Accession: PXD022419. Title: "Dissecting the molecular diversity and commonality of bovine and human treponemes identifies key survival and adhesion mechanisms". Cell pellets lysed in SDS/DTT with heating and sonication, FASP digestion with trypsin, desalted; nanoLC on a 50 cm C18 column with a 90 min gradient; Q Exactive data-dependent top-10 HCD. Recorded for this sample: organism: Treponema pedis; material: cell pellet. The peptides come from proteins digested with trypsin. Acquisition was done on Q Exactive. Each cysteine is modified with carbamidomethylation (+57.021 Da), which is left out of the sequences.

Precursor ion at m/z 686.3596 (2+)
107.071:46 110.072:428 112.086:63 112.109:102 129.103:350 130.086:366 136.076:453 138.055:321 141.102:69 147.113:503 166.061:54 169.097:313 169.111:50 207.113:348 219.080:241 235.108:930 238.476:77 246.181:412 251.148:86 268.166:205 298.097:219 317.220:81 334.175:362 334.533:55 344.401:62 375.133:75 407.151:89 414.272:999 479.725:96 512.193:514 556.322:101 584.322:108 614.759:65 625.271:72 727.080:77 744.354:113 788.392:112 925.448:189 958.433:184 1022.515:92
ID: YAVIHCVDPAVK
ID confidence: 99%
Alternatives: nothing close
Modifications: only the fixed ones
Chemical formula: C62H98N16O17S
Monoisotopic mass: 1370.7017 Da
Mass error: +2.2 ppm
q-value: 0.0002
Observed mass: 1370.705 Da
Residues whose order the peaks leave open: Y1-A2, V7-D8
Peak annotations: y(1) 147.113, y(2) 246.181, y(3) 317.220, y(4) 414.272, y(7) 788.392, y(8) 925.448, b(2) 235.108, b(3) 334.175, b(5) 584.322, b(6) 744.354, b(8) 958.433, b(8)(2+) 479.725, y(1)-H2O 129.103, y(1)-NH3 130.086, a(2) 207.113, a(5) 556.322, internal PA-CO 141.102, internal PA 169.097, internal IH 251.148, internal PAV 268.166, internal HC 298.097, internal CVD 375.133, internal HCVD 512.193, Imm-H 110.072, Imm-Y 136.076